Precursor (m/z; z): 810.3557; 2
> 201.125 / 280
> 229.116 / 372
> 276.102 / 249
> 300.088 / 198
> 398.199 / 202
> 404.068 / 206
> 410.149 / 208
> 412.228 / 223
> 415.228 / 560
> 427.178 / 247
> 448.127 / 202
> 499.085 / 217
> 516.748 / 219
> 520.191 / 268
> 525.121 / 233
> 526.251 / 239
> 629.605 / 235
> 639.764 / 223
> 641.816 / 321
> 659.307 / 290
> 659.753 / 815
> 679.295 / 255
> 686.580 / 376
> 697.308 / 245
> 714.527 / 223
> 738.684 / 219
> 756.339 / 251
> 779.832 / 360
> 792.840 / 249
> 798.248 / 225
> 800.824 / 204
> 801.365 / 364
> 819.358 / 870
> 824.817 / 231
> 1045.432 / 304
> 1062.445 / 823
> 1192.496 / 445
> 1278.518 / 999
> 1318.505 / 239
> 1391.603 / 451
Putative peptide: EVLSEENEM(+15.99)QPNGK
Posterior probability: 90%
Other contenders: nothing close
Modifications: oxidation on M9
Mass error: -10.9 ppm
Share of listed intensity explained: 40%
Bond coverage: 5 of 13
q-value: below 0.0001
Species: Bos taurus
Stretches of unproven order: E1-V2, S4-E5, E6-N7, E8-Q10, P11-K14
Peak labels:
a2	201.125
b2	229.116
int M(+15.99)Q	276.102
y4-NH3	398.199
y4	415.228
y11++	639.764
b7	801.365
y7	819.358
y9	1062.445
y11	1278.518
y12	1391.603

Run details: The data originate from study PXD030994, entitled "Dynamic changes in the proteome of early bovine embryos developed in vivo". Derived from Bos taurus. Enzyme used for proteolysis: trypsin. The instrument used was timsTOF Pro.